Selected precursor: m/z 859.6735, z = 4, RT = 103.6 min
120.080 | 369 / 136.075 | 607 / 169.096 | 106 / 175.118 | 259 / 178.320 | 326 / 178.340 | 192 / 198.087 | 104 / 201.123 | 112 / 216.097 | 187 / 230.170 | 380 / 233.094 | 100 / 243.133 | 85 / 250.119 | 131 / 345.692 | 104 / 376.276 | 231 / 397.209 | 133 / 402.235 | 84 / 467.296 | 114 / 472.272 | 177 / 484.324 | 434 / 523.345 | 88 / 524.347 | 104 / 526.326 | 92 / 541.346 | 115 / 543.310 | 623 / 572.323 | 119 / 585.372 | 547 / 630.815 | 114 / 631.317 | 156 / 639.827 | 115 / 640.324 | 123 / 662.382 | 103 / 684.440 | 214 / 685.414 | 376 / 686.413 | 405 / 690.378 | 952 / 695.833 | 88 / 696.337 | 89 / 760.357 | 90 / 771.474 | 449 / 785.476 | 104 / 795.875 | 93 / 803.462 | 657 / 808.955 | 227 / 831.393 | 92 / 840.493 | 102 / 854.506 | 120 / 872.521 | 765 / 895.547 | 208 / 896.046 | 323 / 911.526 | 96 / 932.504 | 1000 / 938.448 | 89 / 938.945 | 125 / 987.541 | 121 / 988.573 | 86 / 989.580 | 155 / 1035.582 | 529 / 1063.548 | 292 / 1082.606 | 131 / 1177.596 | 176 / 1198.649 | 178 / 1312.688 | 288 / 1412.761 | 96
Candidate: (tmt)-NQAFIEMNTEEAANTMVNYYTSVTPVLR, probability 99%
Mods: a TMT 6/10/11-plex tag on the N-terminus
Theoretical neutral mass: 3434.6689 Da
Share of listed intensity explained: 64%
Bond coverage: 16 of 27
Protein's organism: Homo sapiens
Order taken from the database: N1-Q2, T9-V17, P25-L27
Peaks accounted for:
ion	m/z
F immonium	120.080
Y immonium	136.075
y1	175.118
internal NT-H2O	198.087
internal VT	201.123
internal NT	216.097
cleaved tag	230.170
internal TM	233.094
internal IE	243.133
y4-NH3	467.296
b2	472.272
y4	484.324
b3	543.310
y5	585.372
a4	662.382
y6	684.440
b4	690.378
y7	771.474
b5	803.462
y8-H2O	854.506
y8	872.521
b6	932.504
y9	1035.582
b7	1063.548
b8	1177.596
y10	1198.649
y11	1312.688

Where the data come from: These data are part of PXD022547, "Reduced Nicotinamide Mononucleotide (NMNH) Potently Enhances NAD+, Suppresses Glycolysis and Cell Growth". Sample species: Homo sapiens. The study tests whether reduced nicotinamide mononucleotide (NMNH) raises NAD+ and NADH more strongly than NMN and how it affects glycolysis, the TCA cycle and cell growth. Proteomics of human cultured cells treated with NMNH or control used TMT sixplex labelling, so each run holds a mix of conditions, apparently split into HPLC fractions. Recorded for this sample: material: cultured cells. Enzyme used for proteolysis: trypsin. Tandem mass spectra were obtained on Orbitrap Fusion Lumos by means of HCD fragmentation.